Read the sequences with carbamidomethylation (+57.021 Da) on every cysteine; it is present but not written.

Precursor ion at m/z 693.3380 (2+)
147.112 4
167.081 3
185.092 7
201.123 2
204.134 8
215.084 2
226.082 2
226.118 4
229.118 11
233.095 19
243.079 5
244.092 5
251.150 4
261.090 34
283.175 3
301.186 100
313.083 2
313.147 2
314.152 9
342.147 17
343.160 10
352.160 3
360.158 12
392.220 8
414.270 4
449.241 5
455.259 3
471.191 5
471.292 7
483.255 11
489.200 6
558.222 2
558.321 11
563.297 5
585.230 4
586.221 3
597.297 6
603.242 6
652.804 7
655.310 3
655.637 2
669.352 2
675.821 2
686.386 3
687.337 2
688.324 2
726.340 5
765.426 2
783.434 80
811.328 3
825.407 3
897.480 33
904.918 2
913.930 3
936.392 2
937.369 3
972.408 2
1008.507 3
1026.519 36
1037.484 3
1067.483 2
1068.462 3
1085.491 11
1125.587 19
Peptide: EMVENPQSGLPGK 0.99
Modifications: none
Chemical formula: C58H96N16O21S
Error: -3.0 ppm
Intensity explained: 87%
Bonds covered: 11 of 12
Stretches of unproven order: E1-M2
Matched peaks: {"147.112": "y1", "201.123": "int. VE-CO", "204.134": "y2", "226.082": "int. EN-H2O", "226.118": "int. PQ", "229.118": "int. VE", "233.095": "a2", "243.079": "b2-H2O", "244.092": "int. EN", "261.090": "b2", "283.175": "y3-H2O", "301.186": "y3", "313.147": "int. PQS", "342.147": "b3-H2O", "343.160": "int. VEN", "360.158": "b3", "392.220": "y8(2+)", "414.270": "y4", "449.241": "y9(2+)", "471.191": "b4-H2O", "471.292": "y5", "483.255": "int. PQSGL", "489.200": "b4", "558.321": "y6", "563.297": "y11(2+)", "585.230": "b5-H2O", "586.221": "b5-NH3", "603.242": "b5", "669.352": "y7-NH3", "686.386": "y7", "765.426": "y8-H2O", "783.434": "y8", "811.328": "b7-NH3", "897.480": "y9", "972.408": "b9", "1008.507": "y10-H2O", "1026.519": "y10", "1067.483": "b10-H2O", "1068.462": "b10-NH3", "1085.491": "b10", "1125.587": "y11"}

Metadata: The sample: run type: standard. Method used for fragmentation: HCD. Sample: chemically synthesised peptides.